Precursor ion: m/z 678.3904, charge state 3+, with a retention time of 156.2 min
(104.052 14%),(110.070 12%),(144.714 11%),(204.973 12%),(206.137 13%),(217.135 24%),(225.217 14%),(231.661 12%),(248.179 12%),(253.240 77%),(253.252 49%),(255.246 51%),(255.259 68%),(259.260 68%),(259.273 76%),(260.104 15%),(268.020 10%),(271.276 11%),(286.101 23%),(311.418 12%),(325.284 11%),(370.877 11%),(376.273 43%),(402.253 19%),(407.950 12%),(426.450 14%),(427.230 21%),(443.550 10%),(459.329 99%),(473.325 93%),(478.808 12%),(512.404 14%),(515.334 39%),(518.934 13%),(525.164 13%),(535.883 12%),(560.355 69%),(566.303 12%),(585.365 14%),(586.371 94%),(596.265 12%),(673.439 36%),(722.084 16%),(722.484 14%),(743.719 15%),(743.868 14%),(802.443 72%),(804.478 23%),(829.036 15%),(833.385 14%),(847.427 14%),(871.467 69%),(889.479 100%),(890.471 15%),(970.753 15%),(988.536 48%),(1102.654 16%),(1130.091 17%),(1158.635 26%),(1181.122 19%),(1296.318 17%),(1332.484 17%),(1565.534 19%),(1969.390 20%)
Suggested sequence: (tmt)-ATLATDSVIGAMISPK(tmt) [confident]
Elemental formula: C84[13C]8H159N19[15N]2O27S
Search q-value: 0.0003
Measured neutral mass: 2032.149 Da
Ions assigned:
  376.273 y1+ +K(tmt)
  473.325 y2+ +P
  560.355 y3+ +S
  673.439 y4+ +I
  804.478 y5+ +M
  402.253 b2+ +(tmt)-AT
  515.334 b3+ +L
  586.371 b4+ +A
  802.443 b6+ +TD
  889.479 b7+ +S
  988.536 b8+ +V
  1158.635 b10+ +IG
  871.467 b7-H2O+
  260.104 int. GAM
  104.052 imm M

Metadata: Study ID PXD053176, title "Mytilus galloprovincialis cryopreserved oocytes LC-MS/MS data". Organism: Mytilus galloprovincialis. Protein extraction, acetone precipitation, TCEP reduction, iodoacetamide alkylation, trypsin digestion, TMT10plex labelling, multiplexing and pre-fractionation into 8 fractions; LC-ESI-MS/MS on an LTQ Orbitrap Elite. Conditions of this sample: material: oocytes; multiplexed conditions: seawater control, DMSO 1.5 M, ethylene glycol 1.5 M, each cryoprotectant with flash freezing or monitored slow freezing; fraction: 7. Digestion enzyme: trypsin. The spectra were recorded on LTQ Orbitrap Elite.